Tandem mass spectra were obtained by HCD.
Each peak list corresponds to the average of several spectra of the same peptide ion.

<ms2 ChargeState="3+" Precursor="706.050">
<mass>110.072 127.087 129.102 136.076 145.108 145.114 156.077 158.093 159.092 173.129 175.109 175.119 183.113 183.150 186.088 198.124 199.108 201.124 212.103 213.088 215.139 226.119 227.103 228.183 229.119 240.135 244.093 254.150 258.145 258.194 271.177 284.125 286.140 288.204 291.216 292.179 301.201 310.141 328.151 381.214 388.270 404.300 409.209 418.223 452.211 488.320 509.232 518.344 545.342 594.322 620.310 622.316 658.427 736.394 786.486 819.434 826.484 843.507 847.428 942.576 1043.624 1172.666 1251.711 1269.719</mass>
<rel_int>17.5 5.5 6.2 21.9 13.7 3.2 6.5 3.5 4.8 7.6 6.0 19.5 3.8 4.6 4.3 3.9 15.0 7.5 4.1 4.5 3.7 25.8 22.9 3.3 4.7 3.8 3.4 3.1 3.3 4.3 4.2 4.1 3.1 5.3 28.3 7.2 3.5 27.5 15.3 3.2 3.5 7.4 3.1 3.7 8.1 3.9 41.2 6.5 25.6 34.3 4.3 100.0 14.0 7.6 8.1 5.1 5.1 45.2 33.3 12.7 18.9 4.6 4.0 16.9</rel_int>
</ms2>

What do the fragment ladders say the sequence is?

The precursor ion (m/z 706.050, charge 3+) has a neutral mass of 2115.128 Da.

From a start of water plus a proton (19.018), the y ions read from the C-terminal end:
y1 175.119: +156.101 = R
y2 288.204: +113.085 = L/I
y4 488.320: +200.116 = a gap that fits L/I + S, or T + V (order open)
y5 545.342: +57.022 = G
y6 658.427: +113.085 = L/I
y7 786.486: +128.059 = Q
y8 843.507: +57.021 = G
y9 942.576: +99.069 = V
y10 1043.624: +101.048 = T
y11 1172.666: +129.042 = E
y12 1269.719: +97.053 = P
From the last y ion to the whole peptide (MH+): 846.42 = a gap, not read here

The b ladder begins at 1.007 (a proton) and is read from the N-terminus:
b1 292.179: +291.172 = F with the terminal +144.10
b? 452.211: +160.032 = a gap that fits C + G (order open)
b? 509.232: +57.021 = G
b? 622.316: +113.084 = L/I
b? 847.428: +225.112 = a gap that fits P + Q (order open)

So far the sequence reads (itraq4)-F<gap 160.032>GL<gap 225.112>PETVGQLG<gap 200.116>LR, with masses in place of the unread parts. L = Leu or Ile.

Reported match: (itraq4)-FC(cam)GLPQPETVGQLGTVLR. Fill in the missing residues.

C(cam) weighs 160.031, for the gap of 160.032.
PQ weighs 225.111, for the gap of 225.112.
TV weighs 200.116, for the gap of 200.116.
Total: 2115.127 Da calculated, 2115.128 Da from the precursor.

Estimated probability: 0.99
Fragment assignments:
* 175.119 = y(1)
* 288.204 = y(2)
* 488.320 = y(4)
* 545.342 = y(5)
* 658.427 = y(6)
* 786.486 = y(7)
* 843.507 = y(8)
* 942.576 = y(9)
* 1043.624 = y(10)
* 1172.666 = y(11)
* 1269.719 = y(12)
* 292.179 = b(1)
* 452.211 = b(2)
* 509.232 = b(3)
* 622.316 = b(4)
* 847.428 = b(6)
* 158.093 = y(1)-NH3
* 271.177 = y(2)-NH3
* 826.484 = y(8)-NH3
* 1251.711 = y(12)-H2O
* 594.322 = a(4)
* 819.434 = a(6)
* 173.129 = int. TV-CO
* 183.113 = int. TV-H2O
* 186.088 = int. GQ
* 198.124 = int. PQ-CO
* 199.108 = int. PE-CO
* 201.124 = int. TV
* 226.119 = int. PQ
* 227.103 = int. PE
* 240.135 = int. TVG-H2O
* 258.145 = int. TVG
* 310.141 = int. PET-H2O
* 328.151 = int. PET
* 145.108 = tag ion